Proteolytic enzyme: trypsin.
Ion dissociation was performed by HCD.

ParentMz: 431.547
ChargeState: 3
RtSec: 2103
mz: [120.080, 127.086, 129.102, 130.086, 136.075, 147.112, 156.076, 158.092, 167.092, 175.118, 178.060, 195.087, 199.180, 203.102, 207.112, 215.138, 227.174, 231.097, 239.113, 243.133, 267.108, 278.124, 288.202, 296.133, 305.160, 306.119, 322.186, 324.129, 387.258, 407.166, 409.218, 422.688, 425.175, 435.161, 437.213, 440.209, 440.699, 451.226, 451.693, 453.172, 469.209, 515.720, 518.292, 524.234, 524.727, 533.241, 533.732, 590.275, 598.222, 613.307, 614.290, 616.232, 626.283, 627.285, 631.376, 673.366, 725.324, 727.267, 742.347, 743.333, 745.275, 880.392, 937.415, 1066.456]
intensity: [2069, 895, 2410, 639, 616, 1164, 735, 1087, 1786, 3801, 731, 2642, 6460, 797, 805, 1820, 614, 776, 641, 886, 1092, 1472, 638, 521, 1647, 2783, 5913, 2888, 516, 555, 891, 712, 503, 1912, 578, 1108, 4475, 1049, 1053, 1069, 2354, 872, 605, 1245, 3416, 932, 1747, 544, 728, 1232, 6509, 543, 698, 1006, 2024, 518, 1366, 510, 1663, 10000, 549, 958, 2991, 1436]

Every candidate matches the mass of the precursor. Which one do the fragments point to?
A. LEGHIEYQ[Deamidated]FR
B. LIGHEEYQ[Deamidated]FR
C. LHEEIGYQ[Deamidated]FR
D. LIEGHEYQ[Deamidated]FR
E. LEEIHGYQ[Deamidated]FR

Best fit: D
Matched fragment ions of the b and y series: 8 for A, 9 for B, 5 for C, 13 for D and 6 for E.

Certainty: 99%
Interpreted peaks: 743.333 -> y5, 614.290 -> y4, 199.180 -> a2, 322.186 -> y2, 440.699 -> y6 2+, 175.118 -> y1, 524.727 -> y8-H2O 2+, 937.415 -> y7, 324.129 -> internal EGH, 306.119 -> internal EGH-H2O, 195.087 -> internal GH, 469.209 -> y7 2+, 120.080 -> F immonium, 215.138 -> internal IE-CO, 167.092 -> internal GH-CO, 533.732 -> y8 2+, 305.160 -> y2-NH3, 1066.456 -> y8, 725.324 -> y5-H2O, 267.108 -> internal HE, 158.092 -> y1-NH3, 453.172 -> internal EGHE, 451.226 -> y3, 880.392 -> y6, 243.133 -> internal IE, 239.113 -> internal HE-CO, 136.075 -> Y immonium, 227.174 -> b2, 437.213 -> internal IEGH, 590.275 -> y9 2+